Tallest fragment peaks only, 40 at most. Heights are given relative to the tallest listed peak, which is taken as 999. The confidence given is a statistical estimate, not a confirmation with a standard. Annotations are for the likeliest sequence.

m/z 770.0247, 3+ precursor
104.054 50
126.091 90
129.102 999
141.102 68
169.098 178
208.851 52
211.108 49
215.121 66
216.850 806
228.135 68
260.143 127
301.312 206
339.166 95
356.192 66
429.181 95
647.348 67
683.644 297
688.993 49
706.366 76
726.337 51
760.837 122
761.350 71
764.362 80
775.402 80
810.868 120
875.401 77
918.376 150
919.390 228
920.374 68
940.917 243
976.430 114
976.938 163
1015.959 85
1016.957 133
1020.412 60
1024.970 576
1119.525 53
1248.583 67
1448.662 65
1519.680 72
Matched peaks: [(647.348, "y5"), (775.402, "y6"), (1119.525, "y9"), (1248.583, "y10"), (1448.662, "y12"), (1519.680, "y13"), (810.868, "y14(2+)"), (875.401, "y15(2+)"), (940.917, "y16(2+)"), (976.430, "y17(2+)"), (1024.970, "y18(2+)"), (683.644, "y18(3+)"), (260.143, "b2"), (129.102, "y1-H2O"), (1015.959, "y18-H2O(2+)"), (764.362, "p-NH3(3+)"), (429.181, "internal PAME"), (104.054, "immonium M"), (976.938, "y17(2+) iso1")]
Best match: MKPAMETAAEENTEQSQERK 99%
Modified residues: none | Elemental formula: C92H154N28O37S2 | Calculated monoisotopic mass: 2307.0471 Da | Precursor error: +2.2 ppm | Matched intensity: 55% | Bonds covered: 11 of 19 | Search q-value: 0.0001 | Protein match: Neuronal membrane glycoprotein M6-b (Gpm6b, P35803) | Organism: Mus musculus | Precursor neutral mass: 2307.052 Da

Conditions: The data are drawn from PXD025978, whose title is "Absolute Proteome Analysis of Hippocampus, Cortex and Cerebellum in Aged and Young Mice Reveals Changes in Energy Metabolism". The sample is from Mus musculus. Recorded for this sample: strain: C57BL/10J; extract: SDS lysate, MED FASP LysC and trypsin digest. Cleavage enzyme: trypsin. Fragmentation: HCD; instrument: Q Exactive HF.